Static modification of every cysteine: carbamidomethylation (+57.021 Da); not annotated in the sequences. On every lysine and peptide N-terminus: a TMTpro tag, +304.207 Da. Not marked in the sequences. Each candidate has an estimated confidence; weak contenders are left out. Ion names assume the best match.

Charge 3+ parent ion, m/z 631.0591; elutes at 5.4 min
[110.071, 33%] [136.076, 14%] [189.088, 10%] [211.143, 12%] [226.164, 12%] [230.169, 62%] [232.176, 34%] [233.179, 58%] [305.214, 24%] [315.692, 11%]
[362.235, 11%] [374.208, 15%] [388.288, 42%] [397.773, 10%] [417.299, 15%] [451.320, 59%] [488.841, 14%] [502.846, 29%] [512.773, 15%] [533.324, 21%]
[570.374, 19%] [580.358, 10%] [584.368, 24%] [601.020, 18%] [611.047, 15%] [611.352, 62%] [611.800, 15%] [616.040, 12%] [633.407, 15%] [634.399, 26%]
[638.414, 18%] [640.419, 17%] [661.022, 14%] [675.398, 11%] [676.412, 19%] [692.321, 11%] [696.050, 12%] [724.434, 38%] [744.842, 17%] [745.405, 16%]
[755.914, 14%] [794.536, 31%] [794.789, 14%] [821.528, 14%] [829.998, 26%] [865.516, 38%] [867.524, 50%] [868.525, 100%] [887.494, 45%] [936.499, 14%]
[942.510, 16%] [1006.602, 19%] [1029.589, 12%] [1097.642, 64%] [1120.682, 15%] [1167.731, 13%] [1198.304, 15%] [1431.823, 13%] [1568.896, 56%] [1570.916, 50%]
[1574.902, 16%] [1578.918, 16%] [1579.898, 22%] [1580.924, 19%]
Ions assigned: 451.320 [y1+], 226.164 [y1++], 611.352 [y2+], 724.434 [y3+], 887.494 [y4+], 1097.642 [y6+], 362.235 [b1+], 794.536 [b2+], 397.773 [b2++], 502.846 [b4++], 1167.731 [b5+], 584.368 [b5++], 374.208 [PLY internal], 136.076 [Imm-Y], 305.214 [intact tag]
Hits:
- GKPLYICK (confidence 99%)
Error: -1.5 ppm | Share of listed intensity explained: 29% | Bonds covered: 6 of 7 | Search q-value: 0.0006 | Organism: Homo sapiens | Measured neutral mass: 1890.155 Da | Order taken from the database: P3-L4

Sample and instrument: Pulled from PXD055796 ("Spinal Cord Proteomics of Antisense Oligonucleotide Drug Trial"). The sample was taken from Homo sapiens. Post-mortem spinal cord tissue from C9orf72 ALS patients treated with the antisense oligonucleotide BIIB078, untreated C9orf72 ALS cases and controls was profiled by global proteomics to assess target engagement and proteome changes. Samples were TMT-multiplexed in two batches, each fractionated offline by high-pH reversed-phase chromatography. Sample details: run type: fraction series; material: spinal cord tissue; extract: high-pH reversed-phase peptide fraction; fraction: 43. The proteins underwent trypsin digestion. Instrument and fragmentation method: Orbitrap Astral, HCD.